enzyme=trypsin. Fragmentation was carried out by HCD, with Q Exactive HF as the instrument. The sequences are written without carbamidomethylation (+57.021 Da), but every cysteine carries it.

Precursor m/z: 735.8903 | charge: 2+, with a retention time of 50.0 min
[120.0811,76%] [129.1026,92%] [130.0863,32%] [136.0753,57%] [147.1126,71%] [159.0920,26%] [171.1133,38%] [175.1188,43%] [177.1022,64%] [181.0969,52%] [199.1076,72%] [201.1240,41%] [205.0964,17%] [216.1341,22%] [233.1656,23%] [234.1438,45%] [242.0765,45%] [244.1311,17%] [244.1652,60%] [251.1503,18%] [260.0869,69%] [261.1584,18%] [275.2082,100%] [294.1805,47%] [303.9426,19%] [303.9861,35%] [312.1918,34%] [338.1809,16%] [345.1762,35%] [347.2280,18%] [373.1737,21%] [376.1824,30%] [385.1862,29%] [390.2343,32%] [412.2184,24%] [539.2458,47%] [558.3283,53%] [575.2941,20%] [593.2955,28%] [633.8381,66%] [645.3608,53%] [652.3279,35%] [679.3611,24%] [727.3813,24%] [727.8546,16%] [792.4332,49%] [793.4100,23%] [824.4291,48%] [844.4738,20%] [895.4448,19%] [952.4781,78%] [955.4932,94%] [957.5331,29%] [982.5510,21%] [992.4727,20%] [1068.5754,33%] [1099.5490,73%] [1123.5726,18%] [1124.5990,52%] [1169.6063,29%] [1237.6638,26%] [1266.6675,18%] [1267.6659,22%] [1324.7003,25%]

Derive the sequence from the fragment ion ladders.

Precursor neutral mass is 1469.766 Da (m/z 735.8903, charge state 2+).

With water plus a proton (19.018) as the starting point, the y ladder from the C-terminus reads:
y1 147.1126: +128.0948 = K
y2 275.2082: +128.0956 = K
y3 390.2343: +115.0261 = maybe D
y5 558.3283: +168.0940 = a mass that would fit A + P
y6 645.3608: +87.0325 = S
y7 792.4332: +147.0724 = F
y8 955.4932: +163.0600 = Y
y9 1068.5754: +113.0822 = L/I
y10 1169.6063: +101.0309 = T
y11 1266.6675: +97.0612 = P
Going from the last y ion to the whole peptide (MH+): 204.11 = a mass that would fit F + G

From these steps alone: <204.11>PTLYFS<168.0940><115.0261>KK. L is written for L/I.

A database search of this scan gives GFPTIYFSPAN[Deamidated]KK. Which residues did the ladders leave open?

Gap 204.11 -> GF (204.090)
Gap 168.0940 -> PA (168.090)
Gap 115.0261 -> N[Deamidated] (115.027)
The peptide's calculated mass is 1469.755 Da.

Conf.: high
Fragment assignments: 120.0811 immonium F | 129.1026 y1-H2O+ | 130.0863 y1-NH3+ | 136.0753 immonium Y | 147.1126 y1+ | 177.1022 a2+ | 205.0964 b2+ | 275.2082 y2+ | 294.1805 int. PTI-H2O | 312.1918 int. PTI | 385.1862 b4-H2O+ | 390.2343 y3+ | 412.2184 int. PAN[Deamidated]K | 558.3283 y5+ | 633.8381 y11++ | 645.3608 y6+ | 727.3813 p-NH3++ | 792.4332 y7+ | 895.4448 b8-H2O+ | 955.4932 y8+ | 992.4727 b9-H2O+ | 1068.5754 y9+ | 1169.6063 y10+ | 1266.6675 y11+ | 1267.6659 y11+ iso1